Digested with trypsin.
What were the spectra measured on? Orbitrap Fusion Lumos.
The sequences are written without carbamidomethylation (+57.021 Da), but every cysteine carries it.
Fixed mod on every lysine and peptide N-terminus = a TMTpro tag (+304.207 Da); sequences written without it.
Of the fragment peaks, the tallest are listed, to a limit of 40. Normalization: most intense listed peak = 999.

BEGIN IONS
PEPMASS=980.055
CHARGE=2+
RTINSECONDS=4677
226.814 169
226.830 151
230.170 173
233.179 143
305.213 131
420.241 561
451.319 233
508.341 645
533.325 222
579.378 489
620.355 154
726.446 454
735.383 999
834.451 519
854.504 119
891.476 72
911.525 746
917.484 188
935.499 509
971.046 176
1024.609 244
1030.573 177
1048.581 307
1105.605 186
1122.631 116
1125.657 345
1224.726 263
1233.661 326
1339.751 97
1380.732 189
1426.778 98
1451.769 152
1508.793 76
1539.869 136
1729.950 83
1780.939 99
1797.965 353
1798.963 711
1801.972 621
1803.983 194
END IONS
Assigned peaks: 451.319 y(1) +K, 508.341 y(2) +G, 579.378 y(3) +A, 726.446 y(4) +F, 854.504 y(5) +Q, 911.525 y(6) +G, 1024.609 y(7) +L, 1125.657 y(8) +T, 1224.726 y(9) +V, 1339.751 y(10) +D, 1426.778 y(11) +S, 1539.869 y(12) +L, 420.241 b(1) +D, 533.325 b(2) +L, 620.355 b(3) +S, 735.383 b(4) +D, 834.451 b(5) +V, 935.499 b(6) +T, 1048.581 b(7) +L, 1105.605 b(8) +G, 1233.661 b(9) +Q, 1380.732 b(10) +F, 1451.769 b(11) +A, 1508.793 b(12) +G, 917.484 b(6)-H2O, 1030.573 b(7)-H2O, 971.046 p-H2O++, 305.213 cleaved tag
Sequence: DLSDVTLGQFAGK (prob. 0.99)
Chemical formula: C75[13C]14H145N17[15N]4O27; Share of listed intensity explained: 75%; Precursor neutral mass: 1958.095 Da; Stretches of unproven order: none